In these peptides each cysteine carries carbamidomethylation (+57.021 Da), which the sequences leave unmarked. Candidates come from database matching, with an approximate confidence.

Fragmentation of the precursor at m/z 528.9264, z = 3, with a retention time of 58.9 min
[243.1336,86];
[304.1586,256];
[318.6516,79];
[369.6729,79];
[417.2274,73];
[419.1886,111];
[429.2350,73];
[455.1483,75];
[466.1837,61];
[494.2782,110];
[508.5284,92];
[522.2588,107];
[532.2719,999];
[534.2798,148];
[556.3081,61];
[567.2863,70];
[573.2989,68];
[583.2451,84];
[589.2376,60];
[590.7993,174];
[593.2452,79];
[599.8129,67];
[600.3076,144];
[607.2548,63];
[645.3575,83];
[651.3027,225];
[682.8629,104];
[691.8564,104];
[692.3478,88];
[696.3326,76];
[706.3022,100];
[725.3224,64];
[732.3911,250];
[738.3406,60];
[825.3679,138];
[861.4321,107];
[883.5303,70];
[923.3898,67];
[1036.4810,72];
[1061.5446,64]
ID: DSPSHSLESIIDER, probability 90%
Precursor mass error: +9.2 ppm; Explained intensity: 49%; Backbone bonds with an ion: 9 of 13; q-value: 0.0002; Taxon: Flavobacterium johnsoniae; Order not fixed by the main ion series: D1-S2, P3-S4, S6-L7, E13-R14
Annotation: int. LE (243.1336) | y2 (304.1586) | y3 (419.1886) | int. SIID (429.2350) | y4 (532.2719) | y10-H2O(2+) (590.7993) | y10(2+) (599.8129) | y5 (645.3575) | y12(2+) (691.8564) | y6 (732.3911) | y7 (861.4321) | y9 (1061.5446)

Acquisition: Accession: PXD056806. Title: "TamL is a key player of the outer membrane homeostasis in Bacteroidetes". Sample source (organism): Flavobacterium johnsoniae. Recorded for this sample: medium: CYE medium. The digesting enzyme was trypsin. The mass spectrometer was timsTOF Pro.